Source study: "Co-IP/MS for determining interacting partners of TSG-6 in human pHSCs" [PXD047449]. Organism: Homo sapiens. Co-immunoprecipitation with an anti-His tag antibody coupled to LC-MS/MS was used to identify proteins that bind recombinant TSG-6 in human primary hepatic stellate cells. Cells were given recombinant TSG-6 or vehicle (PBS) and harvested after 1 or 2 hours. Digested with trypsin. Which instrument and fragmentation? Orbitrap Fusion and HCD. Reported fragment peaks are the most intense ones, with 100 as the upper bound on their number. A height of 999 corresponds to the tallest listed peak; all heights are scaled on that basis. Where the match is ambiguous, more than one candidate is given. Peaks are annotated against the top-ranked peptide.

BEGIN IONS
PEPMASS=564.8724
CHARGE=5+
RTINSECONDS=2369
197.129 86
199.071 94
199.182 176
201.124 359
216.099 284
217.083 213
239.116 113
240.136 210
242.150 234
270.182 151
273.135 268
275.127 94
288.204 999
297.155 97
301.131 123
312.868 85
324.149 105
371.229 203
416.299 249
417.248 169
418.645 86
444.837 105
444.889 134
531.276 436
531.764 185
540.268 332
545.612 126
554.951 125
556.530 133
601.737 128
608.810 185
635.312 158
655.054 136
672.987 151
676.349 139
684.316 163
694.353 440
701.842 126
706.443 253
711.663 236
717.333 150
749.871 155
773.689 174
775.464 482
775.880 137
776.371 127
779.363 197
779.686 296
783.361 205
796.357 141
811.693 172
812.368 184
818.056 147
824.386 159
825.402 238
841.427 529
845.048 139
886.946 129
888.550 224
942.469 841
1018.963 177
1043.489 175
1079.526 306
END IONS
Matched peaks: 288.204: y(2) +LR, 417.248: y(3) +E, 694.353: y(5) +YN, 841.427: y(6) +F, 942.469: y(7) +T, 1079.526: y(8) +H, 540.268: y(8)++, 701.842: y(10)++ +WH, 886.946: y(13)++ +EKI, 717.333: y(16)+++ +DDM[Oxidation], 779.363: y(17)+++ +W, 270.182: b(3) +GIV, 371.229: b(4) +T, 845.048: b(20)+++, 676.349: y(5)-H2O, 824.386: y(6)-NH3, 531.764: y(8)-NH3++, 749.871: y(11)-NH3++
Candidate: GIVTNWDDM[Oxidation]EKIWHHTFYNELR - 80%; or GIVTNW[Oxidation]DDMEKIWHHTFYNELR - 20%
Same sequence; the site is what is uncertain.
Observed mass: 2819.326 Da